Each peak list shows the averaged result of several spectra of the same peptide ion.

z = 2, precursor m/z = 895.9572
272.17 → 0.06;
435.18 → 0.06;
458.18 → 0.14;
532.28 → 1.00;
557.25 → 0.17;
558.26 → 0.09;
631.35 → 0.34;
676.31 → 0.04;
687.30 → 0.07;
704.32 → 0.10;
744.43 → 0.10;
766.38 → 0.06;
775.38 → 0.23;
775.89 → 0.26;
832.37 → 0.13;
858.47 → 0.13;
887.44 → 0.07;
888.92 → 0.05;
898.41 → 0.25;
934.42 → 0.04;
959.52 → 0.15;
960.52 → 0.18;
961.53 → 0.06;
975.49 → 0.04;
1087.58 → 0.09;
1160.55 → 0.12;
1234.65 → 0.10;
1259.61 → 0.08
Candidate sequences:
* VDVNEFQTNLVPYPR [0.99]
Mods: none; Formula: C81H123N21O25; Share of listed intensity explained: 76%; Backbone bonds with an ion: 8 of 14; Stretches of unproven order: V1-E5, P12-Y13, P14-R15
Fragment annotation: y2 = 272.17, internal DVNE = 458.18, y4 = 532.28, b5 = 557.25, b5 isotope = 558.26, y5 = 631.35, a6 = 676.31, b6-NH3 = 687.30, b6 = 704.32, y6 = 744.43, b7 = 832.37, y7 = 858.47, p-NH3++ = 887.44, y8 = 959.52, y8 isotope = 960.52, y8 2nd isotope = 961.53, y9 = 1087.58, b10 = 1160.55, y10 = 1234.65, b11 = 1259.61

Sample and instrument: Sample species: Zea mays. Acquired with CID fragmentation.